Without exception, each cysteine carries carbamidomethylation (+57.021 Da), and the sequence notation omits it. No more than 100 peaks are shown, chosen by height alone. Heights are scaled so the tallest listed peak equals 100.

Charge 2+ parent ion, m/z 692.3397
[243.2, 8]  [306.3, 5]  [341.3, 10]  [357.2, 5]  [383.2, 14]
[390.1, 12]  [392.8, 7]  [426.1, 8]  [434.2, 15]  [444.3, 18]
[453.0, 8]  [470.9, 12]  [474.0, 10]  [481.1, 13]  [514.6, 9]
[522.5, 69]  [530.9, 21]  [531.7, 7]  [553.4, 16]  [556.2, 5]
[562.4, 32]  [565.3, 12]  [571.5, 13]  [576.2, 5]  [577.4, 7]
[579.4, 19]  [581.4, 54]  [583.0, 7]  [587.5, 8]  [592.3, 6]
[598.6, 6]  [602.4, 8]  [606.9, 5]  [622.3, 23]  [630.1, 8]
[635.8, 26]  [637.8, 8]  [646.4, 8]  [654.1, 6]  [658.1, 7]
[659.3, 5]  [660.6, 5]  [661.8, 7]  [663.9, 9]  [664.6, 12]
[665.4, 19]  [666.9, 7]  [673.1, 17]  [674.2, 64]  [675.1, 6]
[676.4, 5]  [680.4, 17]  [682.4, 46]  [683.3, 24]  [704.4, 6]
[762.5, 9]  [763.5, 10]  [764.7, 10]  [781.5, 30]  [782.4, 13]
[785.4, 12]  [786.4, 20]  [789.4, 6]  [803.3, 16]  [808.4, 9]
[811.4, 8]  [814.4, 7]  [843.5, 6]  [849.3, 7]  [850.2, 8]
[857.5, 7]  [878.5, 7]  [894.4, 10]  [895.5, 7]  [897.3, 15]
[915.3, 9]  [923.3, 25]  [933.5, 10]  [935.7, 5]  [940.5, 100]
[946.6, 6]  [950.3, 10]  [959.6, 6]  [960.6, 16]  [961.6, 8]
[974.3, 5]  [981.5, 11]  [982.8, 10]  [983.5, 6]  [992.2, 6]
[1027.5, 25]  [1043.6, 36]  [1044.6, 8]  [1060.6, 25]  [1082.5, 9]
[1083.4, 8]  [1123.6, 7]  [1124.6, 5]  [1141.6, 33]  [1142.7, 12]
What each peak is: 306.3: y2 +MR; 434.2: y3 +Q; 581.4: y4 +F; 680.4: y5 +V; 843.5: y6 +Y; 940.5: y7 +P; 470.9: y7++; 1027.5: y8 +S; 1141.6: y9 +N; 571.5: y9++; 243.2: b2 +IE; 357.2: b3 +N; 444.3: b4 +S; 704.4: b6 +PY; 1123.6: y9-H2O; 562.4: y9-H2O++; 785.4: b7-H2O; 786.4: b7-NH3; 933.5: b8-NH3; 1060.6: b9-H2O; 1142.7: y9 M+1
Rank 1: IENSPYVFQMR - 99%
Mods: none; Calculated monoisotopic mass: 1382.6653 Da; Matched intensity: 31%; Cleavages seen: 8 of 10; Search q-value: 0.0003; Observed mass: 1382.665 Da

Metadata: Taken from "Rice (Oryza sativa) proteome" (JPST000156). The sample was obtained from Oryza sativa. Conditions of this sample: material: undifferentiated cultured cells; extract: tryptic digest. The peptides result from digestion with trypsin. Instrument for these spectra: LTQ Orbitrap. Expect fragment mass errors of up to 0.5 m/z.